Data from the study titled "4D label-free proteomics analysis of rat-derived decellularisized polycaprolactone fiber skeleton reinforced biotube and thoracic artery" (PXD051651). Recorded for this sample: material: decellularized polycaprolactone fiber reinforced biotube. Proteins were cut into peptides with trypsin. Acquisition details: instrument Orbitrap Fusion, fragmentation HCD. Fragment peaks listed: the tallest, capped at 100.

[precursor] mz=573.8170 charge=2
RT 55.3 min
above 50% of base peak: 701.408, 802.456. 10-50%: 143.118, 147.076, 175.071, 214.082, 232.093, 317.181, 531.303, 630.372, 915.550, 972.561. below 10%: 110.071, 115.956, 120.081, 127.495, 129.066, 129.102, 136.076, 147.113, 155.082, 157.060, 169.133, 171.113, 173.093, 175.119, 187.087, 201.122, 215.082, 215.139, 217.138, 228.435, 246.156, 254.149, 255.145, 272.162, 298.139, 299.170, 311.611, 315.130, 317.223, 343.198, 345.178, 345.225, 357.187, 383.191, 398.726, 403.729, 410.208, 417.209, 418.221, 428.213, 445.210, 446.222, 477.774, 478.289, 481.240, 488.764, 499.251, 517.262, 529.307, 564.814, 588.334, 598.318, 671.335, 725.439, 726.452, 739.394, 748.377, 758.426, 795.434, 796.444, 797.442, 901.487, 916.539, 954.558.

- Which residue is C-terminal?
  The residue is arginine (R).

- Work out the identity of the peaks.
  [(802.456, "y7"), (701.408, "y6"), (630.372, "y5"), (214.082, "b3-H2O"), (531.303, "y4"), (972.561, "y9"), (232.093, "b3"), (317.181, "a4"), (147.076, "a2"), (175.071, "b2"), (143.118, "int(GL-CO)"), (915.550, "y8"), (175.119, "y1"), (157.060, "b2-H2O"), (345.225, "y3"), (272.162, "int(GLT)"), (246.156, "y2"), (564.814, "prec-H2O²⁺"), (446.222, "b5"), (499.251, "b6-H2O"), (517.262, "b6"), (171.113, "int(GL)"), (254.149, "int(GLT-H2O)"), (345.178, "b4"), (428.213, "b5-H2O"), (477.774, "y9-H2O²⁺"), (173.093, "int(TA)"), (215.139, "int(LT)"), (954.558, "y9-H2O"), (598.318, "b7-H2O"), (901.487, "b9"), (343.198, "int(GLTA)"), (155.082, "int(TA-H2O)")]

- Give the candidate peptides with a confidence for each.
  SSGLTAVWVAR
Certainty: confident, 99%
Runners-up: none in contention

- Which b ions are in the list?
  b2, b3, b4, b5, b6 and b9.

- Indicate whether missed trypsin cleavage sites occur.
  Zero.

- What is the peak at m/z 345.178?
  The signal at m/z 345.178 corresponds to b4, namely the first 4 residues (SSGL), charge 1+.

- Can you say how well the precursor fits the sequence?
  Calculated m/z: 573.8169; error: +0.1 ppm.